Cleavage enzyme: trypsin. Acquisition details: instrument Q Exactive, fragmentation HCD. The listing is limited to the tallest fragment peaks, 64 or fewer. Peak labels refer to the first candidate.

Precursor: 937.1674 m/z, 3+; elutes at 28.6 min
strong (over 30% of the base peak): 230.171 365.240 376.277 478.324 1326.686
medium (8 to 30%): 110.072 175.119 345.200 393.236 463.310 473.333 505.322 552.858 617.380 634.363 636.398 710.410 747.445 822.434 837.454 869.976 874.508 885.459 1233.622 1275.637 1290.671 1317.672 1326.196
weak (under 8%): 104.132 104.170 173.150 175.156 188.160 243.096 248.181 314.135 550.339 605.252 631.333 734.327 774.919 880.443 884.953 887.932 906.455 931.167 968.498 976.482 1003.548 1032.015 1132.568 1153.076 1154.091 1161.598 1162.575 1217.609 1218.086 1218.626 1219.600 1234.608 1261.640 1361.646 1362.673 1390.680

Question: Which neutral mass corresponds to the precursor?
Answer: 2808.480 Da; that is (m/z − 1.00728) times 3.

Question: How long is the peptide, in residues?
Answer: Peptide length = 16 residues.

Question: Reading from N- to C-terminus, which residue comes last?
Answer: K, that is, lysine.

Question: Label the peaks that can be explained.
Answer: 230.171 [tag ion] | 345.200 [b1] | 376.277 [y1] | 505.322 [y2] | 552.858 [y5++] | 617.380 [y6++] | 634.363 [y3] | 710.410 [y8++] | 747.445 [y4] | 822.434 [y15+++] | 874.508 [b4] | 931.167 [prec-H2O+++] | 968.498 [y12++] | 1003.548 [b5] | 1032.015 [b12++] | 1153.076 [b14++] | 1217.609 [b15++] | 1261.640 [b7] | 1390.680 [b8]

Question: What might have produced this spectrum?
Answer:
- (+229.16)-DK(+229.16)GDEEEEGEEK(+229.16)LEEK(+229.16), probability 99%